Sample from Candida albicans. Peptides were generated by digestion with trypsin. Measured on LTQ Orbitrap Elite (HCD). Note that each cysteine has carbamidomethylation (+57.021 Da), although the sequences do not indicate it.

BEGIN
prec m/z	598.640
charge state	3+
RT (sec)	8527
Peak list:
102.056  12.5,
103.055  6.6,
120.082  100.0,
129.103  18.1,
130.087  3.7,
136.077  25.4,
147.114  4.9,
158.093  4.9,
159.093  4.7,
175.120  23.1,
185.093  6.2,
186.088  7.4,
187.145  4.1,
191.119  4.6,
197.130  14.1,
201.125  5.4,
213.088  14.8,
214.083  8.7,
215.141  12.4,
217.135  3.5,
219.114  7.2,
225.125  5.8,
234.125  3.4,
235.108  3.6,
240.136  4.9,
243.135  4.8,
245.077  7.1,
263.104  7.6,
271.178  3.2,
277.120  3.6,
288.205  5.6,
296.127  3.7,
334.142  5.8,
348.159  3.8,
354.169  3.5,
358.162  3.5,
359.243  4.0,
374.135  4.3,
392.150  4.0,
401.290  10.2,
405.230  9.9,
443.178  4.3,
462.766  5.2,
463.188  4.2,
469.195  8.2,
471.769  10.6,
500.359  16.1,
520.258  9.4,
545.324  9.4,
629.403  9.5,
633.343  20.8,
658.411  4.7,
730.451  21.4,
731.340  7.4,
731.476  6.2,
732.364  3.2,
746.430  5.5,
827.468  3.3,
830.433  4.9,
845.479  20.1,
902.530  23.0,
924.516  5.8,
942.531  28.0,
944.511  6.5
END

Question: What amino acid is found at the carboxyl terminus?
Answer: Arginine (R).

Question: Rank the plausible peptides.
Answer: ELEDFAFPDTEVILR, almost certain, 99%

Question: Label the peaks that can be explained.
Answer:
175.12 → y1
288.21 → y2
401.29 → y3
500.36 → y4
629.40 → y5
730.45 → y6
845.48 → y7
942.53 → y8
471.77 → y8++
243.14 → b2
158.09 → y1-NH3
271.18 → y2-NH3
827.47 → y7-H2O
924.52 → y8-H2O
462.77 → y8-H2O++
225.13 → b2-H2O
354.17 → b3-H2O
469.20 → b4-H2O
102.06 → a1
215.14 → a2
185.09 → int. PD-CO
191.12 → int. FA-CO
213.09 → int. PD
219.11 → int. FA
235.11 → int. DF-CO
245.08 → int. ED
263.10 → int. DF
334.14 → int. DFA
358.16 → int. LED
374.14 → int. EDF-H2O
392.15 → int. EDF
443.18 → int. PDTE
463.19 → int. EDFA
120.08 → imm(F)